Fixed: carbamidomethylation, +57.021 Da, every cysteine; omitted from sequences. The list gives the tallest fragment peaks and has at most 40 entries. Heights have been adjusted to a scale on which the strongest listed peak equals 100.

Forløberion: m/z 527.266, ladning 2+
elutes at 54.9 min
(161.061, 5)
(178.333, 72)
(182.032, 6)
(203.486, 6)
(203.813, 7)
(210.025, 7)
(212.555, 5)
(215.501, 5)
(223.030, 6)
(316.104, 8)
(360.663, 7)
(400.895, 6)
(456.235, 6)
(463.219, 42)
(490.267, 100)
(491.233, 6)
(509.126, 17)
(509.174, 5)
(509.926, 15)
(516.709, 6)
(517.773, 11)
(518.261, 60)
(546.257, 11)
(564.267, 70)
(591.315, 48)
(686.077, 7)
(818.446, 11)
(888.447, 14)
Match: SDIFTPNLF (prob. 70%)
Neutral mass: 1052.517 Da
Annotation:
463.219  b4
490.267  y4
518.261  precursor-H2O++
546.257  b5-H2O
564.267  b5
591.315  y5
888.447  b8

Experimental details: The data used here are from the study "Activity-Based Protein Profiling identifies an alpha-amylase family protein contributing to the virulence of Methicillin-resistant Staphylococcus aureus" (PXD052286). Organism(s): Staphylococcus aureus. Sample details: strain: USA300 JE2; material: cells; medium: tryptic soy agar with 100 mM MgCl2; time: 24 h growth; extract: streptavidin enrichment of probe-labelled proteins. The protease here was trypsin. MS/MS on LTQ Orbitrap, fragmentation by CID.